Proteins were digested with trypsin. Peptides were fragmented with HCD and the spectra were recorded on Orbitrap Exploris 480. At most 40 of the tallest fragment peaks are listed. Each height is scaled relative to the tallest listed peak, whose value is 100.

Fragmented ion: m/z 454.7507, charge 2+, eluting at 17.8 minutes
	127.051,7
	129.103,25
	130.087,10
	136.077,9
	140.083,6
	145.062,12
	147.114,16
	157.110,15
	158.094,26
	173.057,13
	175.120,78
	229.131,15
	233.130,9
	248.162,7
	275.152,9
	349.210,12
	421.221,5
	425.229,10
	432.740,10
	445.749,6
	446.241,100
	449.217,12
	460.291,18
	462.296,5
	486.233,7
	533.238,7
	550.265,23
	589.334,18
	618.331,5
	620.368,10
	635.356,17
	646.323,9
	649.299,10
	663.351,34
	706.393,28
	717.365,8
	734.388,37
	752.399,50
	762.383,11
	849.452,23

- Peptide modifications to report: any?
  No, there is none to report.

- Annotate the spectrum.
  - 136.077: imm Y
- 157.110: y1-H2O+
- 158.094: y1-NH3+
- 175.120: y1+
- 229.131: y2-NH3+
- 421.221: a3+
- 445.749: prec-H2O++
- 446.241: prec-NH3++
- 449.217: b3+
- 460.291: y4+
- 533.238: b4-NH3+
- 550.265: b4+
- 589.334: y5+
- 635.356: a5+
- 646.323: b5-NH3+
- 663.351: b5+
- 706.393: a6+
- 717.365: b6-NH3+
- 734.388: b6+
- 752.399: y6+

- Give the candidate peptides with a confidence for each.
  RYETLAR
Estimated confidence: 0.99
Close rivals: none close

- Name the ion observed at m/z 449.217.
  The m/z 449.217 peak is b3+, meaning the first 3 residues (RYE), charge 1+.

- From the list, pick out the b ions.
  b3, b4, b5 and b6.